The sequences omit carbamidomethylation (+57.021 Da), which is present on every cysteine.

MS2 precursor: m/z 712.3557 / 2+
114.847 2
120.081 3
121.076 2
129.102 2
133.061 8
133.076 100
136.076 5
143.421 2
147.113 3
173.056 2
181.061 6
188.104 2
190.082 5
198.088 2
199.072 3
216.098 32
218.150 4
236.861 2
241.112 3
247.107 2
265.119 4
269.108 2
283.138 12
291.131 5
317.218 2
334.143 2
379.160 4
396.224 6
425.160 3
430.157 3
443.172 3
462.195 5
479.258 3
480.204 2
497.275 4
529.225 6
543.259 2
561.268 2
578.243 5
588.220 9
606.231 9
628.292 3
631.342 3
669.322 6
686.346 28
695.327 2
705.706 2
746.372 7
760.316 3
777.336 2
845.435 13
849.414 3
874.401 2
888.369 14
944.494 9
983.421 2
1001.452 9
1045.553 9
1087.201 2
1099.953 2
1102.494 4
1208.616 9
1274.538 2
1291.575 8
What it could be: {"SQYTVVDENAVAK": "99%"}
Molecular formula: C61H98N16O23; Monoisotopic mass: 1422.6991 Da; Mass error: -1.6 ppm; Neutral mass: 1422.697 Da; Specificity: one end was not made by the enzyme
Peak identities: 129.10: y1-H2O, 136.08: imm Y, 147.11: y1, 188.10: a2, 198.09: b2-H2O, 199.07: b2-NH3, 216.10: b2, 218.15: y2, 317.22: y3, 379.16: b3, 430.16: internal-DENA, 462.20: b4-H2O, 480.20: b4, 561.27: b5-H2O, 631.34: y6, 746.37: y7, 845.44: y8, 944.49: y9, 1045.55: y10, 1208.62: y11

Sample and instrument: The sample analysed here came from Homo sapiens. Kidney biopsies from children and adults with idiopathic nephrotic syndrome, classified as minimal change disease or focal segmental glomerulosclerosis across three age groups, were laser-microdissected into glomeruli and tubulointerstitium and analysed by label-free proteomics. The aim was to find proteomic patterns related to histological pattern and age. Sample conditions: material: laser-microdissected kidney biopsy tissue (FFPE); clinical group: idiopathic nephrotic syndrome. Protease: trypsin. The spectra come from Orbitrap Exploris 480, and fragmentation was by HCD.